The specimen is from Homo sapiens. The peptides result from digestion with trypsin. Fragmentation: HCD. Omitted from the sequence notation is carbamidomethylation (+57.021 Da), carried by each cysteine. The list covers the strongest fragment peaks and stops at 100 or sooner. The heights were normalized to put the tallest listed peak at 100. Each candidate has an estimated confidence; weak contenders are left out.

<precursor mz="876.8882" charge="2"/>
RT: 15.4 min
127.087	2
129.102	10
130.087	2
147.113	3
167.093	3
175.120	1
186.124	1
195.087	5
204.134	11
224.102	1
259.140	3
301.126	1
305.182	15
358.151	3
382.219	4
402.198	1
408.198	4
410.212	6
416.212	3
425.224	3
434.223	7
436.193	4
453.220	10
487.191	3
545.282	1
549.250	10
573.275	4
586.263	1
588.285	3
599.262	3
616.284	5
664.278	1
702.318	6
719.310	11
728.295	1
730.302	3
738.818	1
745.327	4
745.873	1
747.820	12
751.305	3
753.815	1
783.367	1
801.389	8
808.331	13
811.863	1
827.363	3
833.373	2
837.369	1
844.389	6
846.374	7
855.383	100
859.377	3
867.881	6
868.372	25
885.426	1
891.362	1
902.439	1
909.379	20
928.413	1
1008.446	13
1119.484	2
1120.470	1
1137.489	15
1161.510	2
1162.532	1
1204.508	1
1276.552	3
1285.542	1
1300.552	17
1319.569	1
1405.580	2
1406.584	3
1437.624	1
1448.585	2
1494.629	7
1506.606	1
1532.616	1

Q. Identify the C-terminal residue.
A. K, that is, lysine.

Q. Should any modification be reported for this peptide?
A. Yes. Mods: carbamylation on the N-terminus.

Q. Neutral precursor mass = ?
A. It comes to 1751.762 Da, via (m/z − 1.00728) × 2.

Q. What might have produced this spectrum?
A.
- [Carbamyl]-SKGHYEVTGSDDETGK, probability 99%

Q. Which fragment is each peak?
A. 129.102 y1-H2O; 130.087 y1-NH3; 147.113 y1; 167.093 internal-GH-CO; 186.124 y2-H2O; 195.087 internal-GH; 204.134 y2; 259.140 b2; 305.182 y3; 358.151 internal-GHY; 416.212 y4-H2O; 425.224 a4; 434.223 y4; 436.193 b4-NH3; 453.220 b4; 487.191 internal-GHYE; 549.250 y5; 588.285 a5; 599.262 b5-NH3; 616.284 b5; 664.278 y6; 719.310 y13++; 728.295 b6-NH3; 738.818 y14-H2O++; 745.327 b6; 747.820 y14++; 751.305 y7; 808.331 y8; 811.863 y15++; 827.363 b7-NH3; 844.389 b7; 867.881 parent-H2O++; 868.372 parent-NH3++; 891.362 y9-H2O; 909.379 y9; 928.413 b8-NH3; 1008.446 y10; 1119.484 y11-H2O; 1120.470 y11-NH3; 1137.489 y11; 1300.552 y12; 1437.624 y13; 1448.585 b13; 1494.629 y14; 1532.616 b14-NH3